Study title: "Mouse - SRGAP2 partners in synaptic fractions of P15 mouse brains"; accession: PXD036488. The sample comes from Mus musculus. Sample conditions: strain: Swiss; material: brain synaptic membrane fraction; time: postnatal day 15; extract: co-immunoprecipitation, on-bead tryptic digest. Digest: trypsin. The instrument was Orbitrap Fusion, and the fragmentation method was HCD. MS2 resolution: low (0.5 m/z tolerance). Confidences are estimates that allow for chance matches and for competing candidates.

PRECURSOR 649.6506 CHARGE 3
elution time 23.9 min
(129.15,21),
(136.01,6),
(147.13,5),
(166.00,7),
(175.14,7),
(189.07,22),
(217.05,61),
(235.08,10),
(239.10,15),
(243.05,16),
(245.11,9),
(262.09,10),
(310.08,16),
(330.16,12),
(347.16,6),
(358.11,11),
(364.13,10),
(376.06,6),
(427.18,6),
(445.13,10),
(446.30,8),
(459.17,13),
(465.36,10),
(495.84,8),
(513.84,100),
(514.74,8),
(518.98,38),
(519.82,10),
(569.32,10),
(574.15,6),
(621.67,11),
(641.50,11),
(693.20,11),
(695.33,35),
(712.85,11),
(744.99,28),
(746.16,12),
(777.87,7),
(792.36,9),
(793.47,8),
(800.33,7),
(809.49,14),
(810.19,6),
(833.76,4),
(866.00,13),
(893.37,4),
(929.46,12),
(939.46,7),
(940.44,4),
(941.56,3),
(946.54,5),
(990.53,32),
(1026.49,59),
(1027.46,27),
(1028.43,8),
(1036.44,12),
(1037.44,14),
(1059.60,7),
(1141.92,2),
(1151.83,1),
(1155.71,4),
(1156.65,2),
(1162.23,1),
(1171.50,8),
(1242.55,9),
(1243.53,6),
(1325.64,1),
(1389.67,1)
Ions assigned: {"y1+ +R": 175.14, "y3+ +TA": 347.16, "y8+": 929.46, "y8++": 465.36, "y9+ +P": 1026.49, "y9++": 513.84, "y10+ +E": 1155.71, "y11+ +S": 1242.55, "y11++": 621.67, "y12+ +M[Oxidation]": 1389.67, "y12++": 695.33, "y13++ +V": 744.99, "y14++ +E": 809.49, "y15++ +I": 866.00, "b2+ +SE": 217.05, "b3+ +I": 330.16, "b4+ +E": 459.17, "b7+ +VM[Oxidation]S": 792.36, "y10-H2O++": 569.32, "y14-H2O++": 800.33, "a2+": 189.07, "a8+": 893.37, "y9+ iso1": 1027.46, "y10+ iso1": 1156.65, "y11+ iso1": 1243.53}
Likeliest peptide: SEIEVM[Oxidation]SEPPEEKVTAR
Reliability: almost certain, 99%
Modified residues: oxidation on M6
Bond coverage: 10 of 16
Organism: Mus musculus